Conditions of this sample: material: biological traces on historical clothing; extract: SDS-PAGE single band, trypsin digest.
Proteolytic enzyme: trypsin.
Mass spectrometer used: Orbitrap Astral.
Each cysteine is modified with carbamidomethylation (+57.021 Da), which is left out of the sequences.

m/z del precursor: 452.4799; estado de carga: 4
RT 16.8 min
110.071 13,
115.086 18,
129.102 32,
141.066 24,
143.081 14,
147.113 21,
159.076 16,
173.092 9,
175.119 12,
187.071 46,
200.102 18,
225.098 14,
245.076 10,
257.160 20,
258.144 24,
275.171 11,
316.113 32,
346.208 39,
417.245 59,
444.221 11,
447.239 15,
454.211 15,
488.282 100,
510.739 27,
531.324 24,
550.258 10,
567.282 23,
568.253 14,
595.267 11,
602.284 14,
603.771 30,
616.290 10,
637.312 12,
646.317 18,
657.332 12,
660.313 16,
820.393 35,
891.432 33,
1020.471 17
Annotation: 147.113 -> y1+ +K, 275.171 -> y2+ +Q, 346.208 -> y3+ +A, 417.245 -> y4+ +A, 488.282 -> y5+ +A, 187.071 -> b2+ +AD, 316.113 -> b3+ +E, 1020.471 -> b9+, 510.739 -> b9++, 568.253 -> b10++ +D, 603.771 -> b11++ +A, 660.313 -> b12++ +L, 129.102 -> y1-H2O+, 257.160 -> y2-H2O+, 258.144 -> y2-NH3+, 444.221 -> b8-H2O++, 159.076 -> a2+, 115.086 -> internal AA-CO, 143.081 -> internal AA, 200.102 -> internal AQ, 245.076 -> internal DE
Proposed peptides:
* ADEAYRKADDALAAAQK (0.99)
Formula: C76H123N23O28 | Precursor error: -0.2 ppm | Explained intensity: 65%